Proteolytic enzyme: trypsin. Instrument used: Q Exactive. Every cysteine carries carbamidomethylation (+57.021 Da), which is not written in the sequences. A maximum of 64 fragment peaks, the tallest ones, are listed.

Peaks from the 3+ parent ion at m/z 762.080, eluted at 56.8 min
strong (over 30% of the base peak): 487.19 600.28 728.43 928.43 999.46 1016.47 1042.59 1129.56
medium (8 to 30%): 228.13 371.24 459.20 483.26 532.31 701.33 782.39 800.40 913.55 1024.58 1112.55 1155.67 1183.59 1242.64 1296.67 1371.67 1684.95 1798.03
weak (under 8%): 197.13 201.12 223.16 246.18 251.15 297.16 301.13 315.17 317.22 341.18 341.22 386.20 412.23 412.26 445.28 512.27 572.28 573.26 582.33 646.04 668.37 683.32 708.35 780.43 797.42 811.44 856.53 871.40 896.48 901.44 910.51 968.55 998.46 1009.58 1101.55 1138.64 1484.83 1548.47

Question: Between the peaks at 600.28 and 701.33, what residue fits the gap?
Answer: A difference of 101.05 is observed; it matches threonine (T), residue mass 101.05.

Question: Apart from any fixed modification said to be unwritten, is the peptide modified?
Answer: No.

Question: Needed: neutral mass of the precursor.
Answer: With 1.00728 as the proton mass, (m/z − 1.00728) × 3 = 2283.218 Da.

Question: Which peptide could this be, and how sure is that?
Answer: DAYHITVTDLIEGKPVSGAAVK
Chance of being right: 0.99
Close rivals: none

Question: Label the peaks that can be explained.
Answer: 197.13 -> int PV, 201.12 -> int TV, 223.16 -> int HI-CO, 246.18 -> y2, 251.15 -> int HI, 297.16 -> int EGK-H2O, 301.13 -> int YH, 315.17 -> int EGK, 317.22 -> y3, 341.18 -> int PVSG, 445.28 -> y5, 459.20 -> a4, 483.26 -> int PVSGAA, 487.19 -> b4, 532.31 -> y6, 572.28 -> a5, 600.28 -> b5, 683.32 -> b6-H2O, 701.33 -> b6, 728.43 -> y8, 782.39 -> b7-H2O, 800.40 -> b7, 856.53 -> y9, 901.44 -> b8, 913.55 -> y10, 998.46 -> b9-H2O, 1016.47 -> b9, 1024.58 -> y11-H2O, 1042.59 -> y11, 1101.55 -> a10, 1129.56 -> b10, 1138.64 -> y12-NH3, 1155.67 -> y12, 1242.64 -> b11, 1484.83 -> y15, 1684.95 -> y17, 1798.03 -> y18
Probably co-isolated: VQIALAGYANYQGR, charge 2, m/z 762.40; its peaks: 228.13 -> b2, 341.22 -> b3, 412.26 -> b4, 871.40 -> y7, 928.43 -> y8, 999.46 -> y9, 1112.55 -> y10, 1183.59 -> y11, 1296.67 -> y12